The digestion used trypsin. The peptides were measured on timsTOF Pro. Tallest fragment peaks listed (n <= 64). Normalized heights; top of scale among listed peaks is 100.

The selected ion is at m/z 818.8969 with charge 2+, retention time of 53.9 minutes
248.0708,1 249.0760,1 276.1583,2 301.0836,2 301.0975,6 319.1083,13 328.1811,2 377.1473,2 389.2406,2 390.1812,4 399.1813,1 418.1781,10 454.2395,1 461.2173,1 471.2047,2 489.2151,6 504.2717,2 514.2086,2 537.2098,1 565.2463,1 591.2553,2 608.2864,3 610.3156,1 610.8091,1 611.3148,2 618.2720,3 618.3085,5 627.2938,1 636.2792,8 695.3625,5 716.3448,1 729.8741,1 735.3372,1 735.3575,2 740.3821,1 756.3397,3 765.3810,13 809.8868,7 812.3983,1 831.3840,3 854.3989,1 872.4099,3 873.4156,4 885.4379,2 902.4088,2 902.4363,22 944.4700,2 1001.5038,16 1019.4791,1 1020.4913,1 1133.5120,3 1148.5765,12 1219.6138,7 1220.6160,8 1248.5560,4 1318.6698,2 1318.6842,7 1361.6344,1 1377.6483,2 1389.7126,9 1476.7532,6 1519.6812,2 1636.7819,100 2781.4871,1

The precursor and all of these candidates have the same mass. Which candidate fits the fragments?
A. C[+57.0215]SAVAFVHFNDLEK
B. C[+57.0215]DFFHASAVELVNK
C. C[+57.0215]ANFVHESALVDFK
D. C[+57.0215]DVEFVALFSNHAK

C[+57.0215]SAVAFVHFNDLEK, choice A.

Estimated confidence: near certain, 99%
Ion assignments:
248.0708	b2
276.1583	y2
301.0975	b3-H2O
319.1083	b3
377.1473	internal-FND
389.2406	y3
390.1812	a4
399.1813	internal-HFN
418.1781	b4
461.2173	a5
471.2047	b5-H2O
489.2151	b5
504.2717	y4
514.2086	internal-HFND
608.2864	a6
610.3156	y10^2+
618.2720	b6-H2O
618.3085	y5
636.2792	b6
695.3625	y12^2+
729.8741	y13-H2O^2+
735.3575	b7
765.3810	y6
809.8868	precursor-H2O^2+
854.3989	b8-H2O
872.4099	b8
902.4363	y7
1001.5038	y8
1019.4791	b9
1020.4913	b9 M+1
1133.5120	b10
1148.5765	y9
1219.6138	y10
1220.6160	y10 M+1
1248.5560	b11
1318.6842	y11
1361.6344	b12
1389.7126	y12
1476.7532	y13
1636.7819	precursor